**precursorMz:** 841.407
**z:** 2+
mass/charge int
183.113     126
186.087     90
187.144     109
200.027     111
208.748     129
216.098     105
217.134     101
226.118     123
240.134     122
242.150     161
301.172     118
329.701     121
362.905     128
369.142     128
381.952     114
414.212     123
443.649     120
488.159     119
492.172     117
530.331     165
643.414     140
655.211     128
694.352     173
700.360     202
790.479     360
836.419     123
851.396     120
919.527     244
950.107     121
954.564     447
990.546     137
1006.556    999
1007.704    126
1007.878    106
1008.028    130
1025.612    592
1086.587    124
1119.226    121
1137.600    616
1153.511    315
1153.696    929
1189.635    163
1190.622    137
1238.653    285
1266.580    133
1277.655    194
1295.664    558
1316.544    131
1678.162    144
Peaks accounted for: 1006.556 = y(8) | 1137.600 = y(9) | 1295.664 = y(11) | 790.479 = y(6) | 1238.653 = y(10) | 919.527 = y(7) | 1277.655 = y(11)-H2O | 530.331 = y(4) | 643.414 = y(5) | 369.142 = b(3)-H2O
ID: EEQGTMSEFIELLR, probability 0.99
Elemental formula: C72H116N18O26S | Calculated mass: 1680.8029 Da | Matched intensity: 35% | Protein's organism: Saccharomyces cerevisiae

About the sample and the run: In terms of species, the sample is from Saccharomyces cerevisiae. Sample details: material: affinity pull-down eluate. Digested with trypsin. Tandem mass spectra were obtained on Orbitrap Fusion Lumos. The software merged each recognised isotope cluster into one peak at charge 1.